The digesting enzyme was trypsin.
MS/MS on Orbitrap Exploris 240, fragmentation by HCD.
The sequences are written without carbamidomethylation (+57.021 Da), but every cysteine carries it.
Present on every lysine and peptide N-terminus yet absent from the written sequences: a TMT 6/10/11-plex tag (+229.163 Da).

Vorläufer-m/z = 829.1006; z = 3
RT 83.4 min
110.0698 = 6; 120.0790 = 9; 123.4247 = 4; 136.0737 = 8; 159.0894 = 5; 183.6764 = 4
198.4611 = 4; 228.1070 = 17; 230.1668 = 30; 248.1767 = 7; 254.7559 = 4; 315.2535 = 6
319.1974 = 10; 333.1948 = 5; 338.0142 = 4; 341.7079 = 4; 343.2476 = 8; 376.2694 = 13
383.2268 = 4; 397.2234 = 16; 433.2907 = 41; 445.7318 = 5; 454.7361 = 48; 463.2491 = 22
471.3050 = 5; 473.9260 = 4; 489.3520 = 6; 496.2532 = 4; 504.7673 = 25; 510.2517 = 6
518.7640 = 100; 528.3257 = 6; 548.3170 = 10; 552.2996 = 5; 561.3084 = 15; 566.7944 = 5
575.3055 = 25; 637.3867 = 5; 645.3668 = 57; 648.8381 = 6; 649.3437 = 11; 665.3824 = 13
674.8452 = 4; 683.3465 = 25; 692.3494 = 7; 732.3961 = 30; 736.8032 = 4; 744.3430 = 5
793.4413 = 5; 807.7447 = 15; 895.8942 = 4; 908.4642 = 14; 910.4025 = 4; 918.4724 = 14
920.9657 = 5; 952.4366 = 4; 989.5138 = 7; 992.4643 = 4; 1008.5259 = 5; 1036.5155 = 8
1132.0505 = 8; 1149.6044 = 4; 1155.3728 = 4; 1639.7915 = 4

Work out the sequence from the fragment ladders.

From precursor m/z 829.1006 and charge 3+, the neutral mass comes to 2484.280 Da.

Beginning at water plus a proton (19.018), read the y ions from the C-terminus:
y1 376.2694: +357.2516 = K(+229.16)
y2 433.2907: +57.0213 = G
y3 548.3170: +115.0263 = D
y4 645.3668: +97.0498 = P
y5 732.3961: +87.0293 = S
y6 918.4724: +186.0763 = W
y7 989.5138: +71.0414 = A
Beyond the last y ion, up to the whole peptide (MH+): 1495.77 = a stretch of undetermined residues

b ladder (N-terminus first), start = proton (1.007):
b1 343.2476: +342.2403 = L/I with the terminal +229.16
b2 471.3050: +128.0574 = Q
b3 528.3257: +57.0207 = G
b4 665.3824: +137.0567 = H
b5 793.4413: +128.0589 = Q
b6 908.4642: +115.0229 = D
b7 1036.5155: +128.0513 = Q
b8 1149.6044: +113.0889 = L/I

Joining the ladders at b 1149.6044 and y 989.5138: 347.18 = a stretch of undetermined residues

Result: LQGHQDQL<347.18>AWSPDGK, incomplete where a mass is shown. Mass does not tell L from I, so L stands for either.

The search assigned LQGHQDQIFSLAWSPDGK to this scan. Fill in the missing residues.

347.18 = FSL (calculated 347.185)
Its calculated mass is 2484.317 Da, and the precursor gives 2484.280.

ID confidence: very high, 99%
Identified fragments: 518.7640 (b7^2+), 645.3668 (y4), 454.7361 (b6^2+), 433.2907 (y2), 732.3961 (y5), 230.1668 (whole tag), 683.3465 (b10-H2O^2+), 575.3055 (b8^2+), 397.2234 (b5^2+), 918.4724 (y6), 908.4642 (b6), 665.3824 (b4), 376.2694 (y1), 548.3170 (y3), 120.0790 (immonium F), 1036.5155 (b7), 343.2476 (b1), 989.5138 (y7), 692.3494 (b10^2+), 510.2517 (b7-NH3^2+), 528.3257 (b3), 315.2535 (a1), 648.8381 (b9^2+), 110.0698 (immonium H), 920.9657 (b14^2+), 793.4413 (b5), 159.0894 (immonium W), 637.3867 (a4), 333.1948 (b4^2+), 445.7318 (b6-H2O^2+), 471.3050 (b2), 566.7944 (b8-NH3^2+), 1008.5259 (a7), 1149.6044 (b8)